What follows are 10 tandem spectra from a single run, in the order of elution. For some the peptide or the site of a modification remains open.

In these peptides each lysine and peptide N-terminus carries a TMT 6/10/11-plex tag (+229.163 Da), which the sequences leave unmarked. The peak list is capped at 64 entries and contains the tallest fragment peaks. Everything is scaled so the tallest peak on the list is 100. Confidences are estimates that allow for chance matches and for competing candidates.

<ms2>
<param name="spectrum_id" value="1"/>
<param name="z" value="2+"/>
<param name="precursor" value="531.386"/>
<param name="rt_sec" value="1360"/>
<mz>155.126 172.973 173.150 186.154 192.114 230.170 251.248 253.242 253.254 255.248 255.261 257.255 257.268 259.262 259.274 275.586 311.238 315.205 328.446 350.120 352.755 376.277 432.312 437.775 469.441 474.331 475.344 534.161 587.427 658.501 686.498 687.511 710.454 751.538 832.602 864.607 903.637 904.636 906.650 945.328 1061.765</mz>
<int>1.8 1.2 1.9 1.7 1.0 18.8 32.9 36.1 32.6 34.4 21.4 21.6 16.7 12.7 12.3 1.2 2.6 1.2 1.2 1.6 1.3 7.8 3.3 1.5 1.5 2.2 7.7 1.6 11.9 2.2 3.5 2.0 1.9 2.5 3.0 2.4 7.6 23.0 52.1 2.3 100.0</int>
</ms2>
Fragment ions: none
First choice: not identified
Precursor neutral mass: 1060.757 Da

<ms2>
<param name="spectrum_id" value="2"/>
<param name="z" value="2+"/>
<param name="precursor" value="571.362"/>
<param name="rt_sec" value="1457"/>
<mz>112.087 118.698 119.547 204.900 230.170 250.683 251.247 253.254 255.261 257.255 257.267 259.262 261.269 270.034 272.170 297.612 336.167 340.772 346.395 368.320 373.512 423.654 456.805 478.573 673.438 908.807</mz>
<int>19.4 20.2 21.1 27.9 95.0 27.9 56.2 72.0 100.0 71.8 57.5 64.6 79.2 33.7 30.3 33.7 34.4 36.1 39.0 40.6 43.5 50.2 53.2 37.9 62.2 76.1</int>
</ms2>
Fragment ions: none
First choice: not identified
Precursor neutral mass: 1140.709 Da

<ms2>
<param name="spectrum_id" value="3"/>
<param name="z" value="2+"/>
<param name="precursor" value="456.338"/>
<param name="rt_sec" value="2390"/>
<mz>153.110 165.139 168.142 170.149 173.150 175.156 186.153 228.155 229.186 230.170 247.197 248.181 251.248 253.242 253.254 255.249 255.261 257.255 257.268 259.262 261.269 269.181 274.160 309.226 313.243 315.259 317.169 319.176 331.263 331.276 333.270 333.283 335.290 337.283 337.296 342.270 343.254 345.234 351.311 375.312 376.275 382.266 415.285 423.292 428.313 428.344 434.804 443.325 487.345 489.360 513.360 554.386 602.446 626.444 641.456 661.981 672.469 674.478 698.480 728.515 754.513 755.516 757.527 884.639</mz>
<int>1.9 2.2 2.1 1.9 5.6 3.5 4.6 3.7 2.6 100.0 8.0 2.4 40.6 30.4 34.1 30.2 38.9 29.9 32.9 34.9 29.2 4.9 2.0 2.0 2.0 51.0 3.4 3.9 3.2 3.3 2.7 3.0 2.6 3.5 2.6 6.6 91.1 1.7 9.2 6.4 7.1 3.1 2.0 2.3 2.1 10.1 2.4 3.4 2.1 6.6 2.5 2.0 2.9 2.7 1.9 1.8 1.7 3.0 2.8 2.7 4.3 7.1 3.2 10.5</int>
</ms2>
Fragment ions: none
First choice: unassigned
Precursor neutral mass: 910.661 Da

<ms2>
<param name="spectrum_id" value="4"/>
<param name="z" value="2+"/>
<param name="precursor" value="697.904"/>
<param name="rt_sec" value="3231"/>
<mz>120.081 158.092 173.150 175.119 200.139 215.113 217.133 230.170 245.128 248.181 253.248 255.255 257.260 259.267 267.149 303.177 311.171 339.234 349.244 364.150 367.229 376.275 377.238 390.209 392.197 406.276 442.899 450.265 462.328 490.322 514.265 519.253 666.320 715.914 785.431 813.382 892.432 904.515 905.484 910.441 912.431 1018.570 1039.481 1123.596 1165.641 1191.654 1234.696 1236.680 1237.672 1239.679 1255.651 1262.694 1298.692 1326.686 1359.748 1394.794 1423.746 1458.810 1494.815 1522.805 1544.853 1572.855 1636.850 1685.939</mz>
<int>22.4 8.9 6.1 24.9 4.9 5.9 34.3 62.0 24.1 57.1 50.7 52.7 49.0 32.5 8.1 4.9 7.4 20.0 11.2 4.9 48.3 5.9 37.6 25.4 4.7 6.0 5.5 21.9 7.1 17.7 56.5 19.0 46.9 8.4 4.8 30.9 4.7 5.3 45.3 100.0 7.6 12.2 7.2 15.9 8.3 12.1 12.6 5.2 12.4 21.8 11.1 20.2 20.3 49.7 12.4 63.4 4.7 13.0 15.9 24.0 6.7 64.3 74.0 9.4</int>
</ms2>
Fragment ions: 175.119 is y1, 905.484 is y8, 1018.570 is y9, 377.238 is b1, 490.322 is b2, 158.092 is y1-NH3, 904.515 is b6-H2O, 349.244 is a1, 462.328 is a2, 1394.794 is prec, 120.081 is imm. F, 230.170 is intact tag
First choice: FIPYTAQAVR (60%); other (40%)
Precursor neutral mass: 1393.793 Da

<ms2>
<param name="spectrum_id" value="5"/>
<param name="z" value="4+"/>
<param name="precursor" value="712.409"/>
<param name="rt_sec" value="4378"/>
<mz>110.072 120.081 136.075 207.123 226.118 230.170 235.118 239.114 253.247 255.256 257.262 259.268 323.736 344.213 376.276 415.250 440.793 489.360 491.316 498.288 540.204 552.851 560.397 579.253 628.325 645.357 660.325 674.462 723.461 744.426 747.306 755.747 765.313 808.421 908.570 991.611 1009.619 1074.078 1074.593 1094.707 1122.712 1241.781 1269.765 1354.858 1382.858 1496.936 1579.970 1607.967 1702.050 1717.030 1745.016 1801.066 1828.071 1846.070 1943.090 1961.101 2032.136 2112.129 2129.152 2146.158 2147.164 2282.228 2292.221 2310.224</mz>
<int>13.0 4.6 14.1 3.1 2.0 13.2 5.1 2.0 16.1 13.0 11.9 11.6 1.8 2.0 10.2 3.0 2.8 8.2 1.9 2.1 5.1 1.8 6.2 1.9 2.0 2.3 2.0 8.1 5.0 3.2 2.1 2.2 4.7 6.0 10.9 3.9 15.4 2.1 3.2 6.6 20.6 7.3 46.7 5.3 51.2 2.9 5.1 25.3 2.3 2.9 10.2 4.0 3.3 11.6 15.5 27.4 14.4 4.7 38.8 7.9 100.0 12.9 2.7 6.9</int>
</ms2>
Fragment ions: none
First choice: no reliable match
Precursor neutral mass: 2845.607 Da

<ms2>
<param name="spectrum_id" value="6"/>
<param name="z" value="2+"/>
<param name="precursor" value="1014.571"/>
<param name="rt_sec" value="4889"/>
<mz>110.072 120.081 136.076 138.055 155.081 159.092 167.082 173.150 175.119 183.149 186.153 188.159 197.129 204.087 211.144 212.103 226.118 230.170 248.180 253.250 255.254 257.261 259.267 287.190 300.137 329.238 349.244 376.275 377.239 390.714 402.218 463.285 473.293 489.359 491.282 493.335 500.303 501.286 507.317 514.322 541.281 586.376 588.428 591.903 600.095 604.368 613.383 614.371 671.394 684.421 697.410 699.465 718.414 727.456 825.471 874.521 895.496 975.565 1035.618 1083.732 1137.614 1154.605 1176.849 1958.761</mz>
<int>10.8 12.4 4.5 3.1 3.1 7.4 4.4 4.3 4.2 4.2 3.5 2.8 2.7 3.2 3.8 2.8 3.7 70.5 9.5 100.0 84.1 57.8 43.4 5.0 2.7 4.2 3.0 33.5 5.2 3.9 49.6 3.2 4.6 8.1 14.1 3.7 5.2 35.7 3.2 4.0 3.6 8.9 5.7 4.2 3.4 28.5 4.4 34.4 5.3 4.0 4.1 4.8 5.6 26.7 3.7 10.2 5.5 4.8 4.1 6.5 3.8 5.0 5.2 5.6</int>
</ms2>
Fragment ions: 376.275 is y1, 507.317 is y2, 604.368 is y3, 718.414 is y4, 1154.605 is y8, 287.190 is b1, 402.218 is b2, 501.286 is b3, 614.371 is b4, 727.456 is b5, 874.521 is b6, 975.565 is b7, 473.293 is a3, 586.376 is a4, 120.081 is imm. F, 230.170 is intact tag
First choice: GDVLIFTSTFNPMK (99%)
Modified residues: only the fixed ones
Share of listed intensity explained: 41%
Precursor neutral mass: 2027.127 Da

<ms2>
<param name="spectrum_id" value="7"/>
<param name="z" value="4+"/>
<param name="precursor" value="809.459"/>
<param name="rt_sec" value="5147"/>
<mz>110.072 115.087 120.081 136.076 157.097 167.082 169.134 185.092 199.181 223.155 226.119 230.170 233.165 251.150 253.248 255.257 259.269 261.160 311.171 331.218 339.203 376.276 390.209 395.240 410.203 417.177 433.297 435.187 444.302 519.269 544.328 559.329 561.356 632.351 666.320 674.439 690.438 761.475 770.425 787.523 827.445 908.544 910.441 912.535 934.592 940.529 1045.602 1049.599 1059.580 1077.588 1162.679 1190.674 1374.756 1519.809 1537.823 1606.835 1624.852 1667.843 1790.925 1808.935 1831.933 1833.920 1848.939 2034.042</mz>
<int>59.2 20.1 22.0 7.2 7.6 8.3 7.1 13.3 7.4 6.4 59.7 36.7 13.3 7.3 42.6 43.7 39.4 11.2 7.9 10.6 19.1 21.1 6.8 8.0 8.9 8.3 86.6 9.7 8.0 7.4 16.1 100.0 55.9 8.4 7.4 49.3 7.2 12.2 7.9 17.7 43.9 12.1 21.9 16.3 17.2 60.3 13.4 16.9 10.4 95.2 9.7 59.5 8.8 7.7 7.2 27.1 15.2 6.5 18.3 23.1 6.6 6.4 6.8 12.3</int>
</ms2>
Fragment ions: none
First choice: unknown
Precursor neutral mass: 3233.807 Da
Some peaks fit a peptide that may have been co-isolated: LYIAAFHM[+15.9949]PPSSGSAPVNLEPFFESAGR (4+), giving 390.209 is y4, 666.320 is y6, 690.438 is b4, 761.475 is b5, 908.544 is b6, 910.441 is y8, 1045.602 is b7

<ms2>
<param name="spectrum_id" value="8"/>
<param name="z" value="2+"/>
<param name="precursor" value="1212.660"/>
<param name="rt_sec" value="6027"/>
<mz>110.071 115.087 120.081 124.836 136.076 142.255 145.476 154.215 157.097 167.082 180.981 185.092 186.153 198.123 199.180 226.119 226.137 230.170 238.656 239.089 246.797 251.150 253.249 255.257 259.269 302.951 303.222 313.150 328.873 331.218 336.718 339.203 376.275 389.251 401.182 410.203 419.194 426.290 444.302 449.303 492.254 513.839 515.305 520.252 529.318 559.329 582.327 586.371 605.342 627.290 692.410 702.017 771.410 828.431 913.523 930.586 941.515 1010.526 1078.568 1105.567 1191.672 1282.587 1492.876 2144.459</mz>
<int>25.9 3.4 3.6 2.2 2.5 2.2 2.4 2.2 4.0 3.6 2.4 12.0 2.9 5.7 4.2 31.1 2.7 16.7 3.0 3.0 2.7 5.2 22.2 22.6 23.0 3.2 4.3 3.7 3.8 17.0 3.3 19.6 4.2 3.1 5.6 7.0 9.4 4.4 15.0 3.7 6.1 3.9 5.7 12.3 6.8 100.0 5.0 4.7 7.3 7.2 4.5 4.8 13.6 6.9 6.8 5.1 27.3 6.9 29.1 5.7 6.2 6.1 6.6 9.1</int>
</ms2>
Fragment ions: none
First choice: not identified
Precursor neutral mass: 2423.305 Da

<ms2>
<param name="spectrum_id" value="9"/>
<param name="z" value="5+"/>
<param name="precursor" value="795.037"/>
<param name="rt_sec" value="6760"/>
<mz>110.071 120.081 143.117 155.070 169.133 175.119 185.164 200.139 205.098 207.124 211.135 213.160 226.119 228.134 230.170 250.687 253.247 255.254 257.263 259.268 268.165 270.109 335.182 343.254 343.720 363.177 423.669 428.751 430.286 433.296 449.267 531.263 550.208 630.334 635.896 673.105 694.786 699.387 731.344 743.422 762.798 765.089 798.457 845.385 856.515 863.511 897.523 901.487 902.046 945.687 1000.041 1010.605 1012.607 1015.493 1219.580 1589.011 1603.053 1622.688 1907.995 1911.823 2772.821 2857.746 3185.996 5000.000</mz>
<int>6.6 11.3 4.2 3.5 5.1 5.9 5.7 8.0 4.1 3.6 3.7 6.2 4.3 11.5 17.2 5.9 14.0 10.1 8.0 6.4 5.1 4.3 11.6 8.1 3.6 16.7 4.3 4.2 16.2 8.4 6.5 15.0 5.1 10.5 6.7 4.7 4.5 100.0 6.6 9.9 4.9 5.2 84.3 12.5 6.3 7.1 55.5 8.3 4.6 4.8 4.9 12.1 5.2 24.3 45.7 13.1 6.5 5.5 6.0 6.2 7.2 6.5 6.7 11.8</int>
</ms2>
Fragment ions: none
First choice: unassigned
Precursor neutral mass: 3970.149 Da
Some peaks fit a peptide that may have been co-isolated: LSPGDVVIIPAGHPVAISASSNLNLVGFGINAENNQR (5+), giving 175.119 is y1, 430.286 is b2, 531.263 is y4, 699.387 is b5, 731.344 is y6, 798.457 is b6, 845.385 is y7, 897.523 is b7, 1010.605 is b8, 1015.493 is y9, 1219.580 is y11

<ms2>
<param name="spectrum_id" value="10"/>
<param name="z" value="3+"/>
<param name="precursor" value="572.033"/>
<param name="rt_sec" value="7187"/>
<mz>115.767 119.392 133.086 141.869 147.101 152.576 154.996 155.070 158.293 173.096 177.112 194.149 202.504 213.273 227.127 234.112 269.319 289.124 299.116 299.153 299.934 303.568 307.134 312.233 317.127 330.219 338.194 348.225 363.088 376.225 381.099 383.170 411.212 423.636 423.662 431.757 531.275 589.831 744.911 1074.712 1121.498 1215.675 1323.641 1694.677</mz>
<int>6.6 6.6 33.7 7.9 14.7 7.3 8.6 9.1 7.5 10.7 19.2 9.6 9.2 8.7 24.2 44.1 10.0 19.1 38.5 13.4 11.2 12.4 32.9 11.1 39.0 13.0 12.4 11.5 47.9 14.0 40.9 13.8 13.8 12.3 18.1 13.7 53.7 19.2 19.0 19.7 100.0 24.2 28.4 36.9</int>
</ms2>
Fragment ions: none
First choice: not identified
Precursor neutral mass: 1713.077 Da

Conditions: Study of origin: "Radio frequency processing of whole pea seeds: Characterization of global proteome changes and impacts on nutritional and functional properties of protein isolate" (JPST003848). The sample was prepared from Lathyrus oleraceus subsp. oleraceus. Recorded for this sample: material: seed protein isolate. Enzymatic digestion was performed using trypsin. Instrument used: Q Exactive.